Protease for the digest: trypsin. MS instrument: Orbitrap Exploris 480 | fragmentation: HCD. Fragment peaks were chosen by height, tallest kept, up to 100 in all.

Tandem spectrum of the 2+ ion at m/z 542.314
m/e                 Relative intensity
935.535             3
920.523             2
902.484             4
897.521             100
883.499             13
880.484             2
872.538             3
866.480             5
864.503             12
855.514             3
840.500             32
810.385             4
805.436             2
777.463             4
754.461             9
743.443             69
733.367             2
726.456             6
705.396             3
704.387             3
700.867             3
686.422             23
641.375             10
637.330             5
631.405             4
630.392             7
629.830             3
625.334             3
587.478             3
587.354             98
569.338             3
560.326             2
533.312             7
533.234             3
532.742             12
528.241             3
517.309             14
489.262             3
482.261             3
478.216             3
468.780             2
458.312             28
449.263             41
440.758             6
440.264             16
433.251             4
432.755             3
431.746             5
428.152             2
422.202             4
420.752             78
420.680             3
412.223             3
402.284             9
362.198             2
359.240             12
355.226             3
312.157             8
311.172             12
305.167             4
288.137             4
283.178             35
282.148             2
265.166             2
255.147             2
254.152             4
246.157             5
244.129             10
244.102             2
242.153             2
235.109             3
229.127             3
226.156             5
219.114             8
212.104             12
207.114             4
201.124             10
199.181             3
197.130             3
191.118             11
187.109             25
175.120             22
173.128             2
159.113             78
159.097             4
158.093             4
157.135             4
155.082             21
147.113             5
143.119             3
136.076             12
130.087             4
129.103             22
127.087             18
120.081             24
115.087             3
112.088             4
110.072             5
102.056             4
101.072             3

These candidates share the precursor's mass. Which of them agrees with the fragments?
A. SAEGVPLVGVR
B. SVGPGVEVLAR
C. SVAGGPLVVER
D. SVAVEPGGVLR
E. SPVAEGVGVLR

B - SVGPGVEVLAR. Count the b and y ions that match: 1 for A, 13 for B, 4 for C, 4 for D and 1 for E.

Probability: 0.99
Marked peaks: Imm-E = 102.06, Imm-R-NH3 = 112.09, internal-GP-CO = 127.09, internal-GP = 155.08, y1-NH3+ = 158.09, a2+ = 159.11, y1+ = 175.12, b2+ = 187.11, internal-GPG = 212.10, b3+ = 244.13, y2+ = 246.16, internal-VGP = 254.15, internal-VGPG = 311.17, y3+ = 359.24, y8++ = 420.75, y9++ = 449.26, y4+ = 458.31, internal-PGVEV = 482.26, precursor-H2O++ = 533.31, y5-H2O+ = 569.34, y5+ = 587.35, y6+ = 686.42, y7+ = 743.44, y8+ = 840.50, y9-NH3+ = 880.48, y9+ = 897.52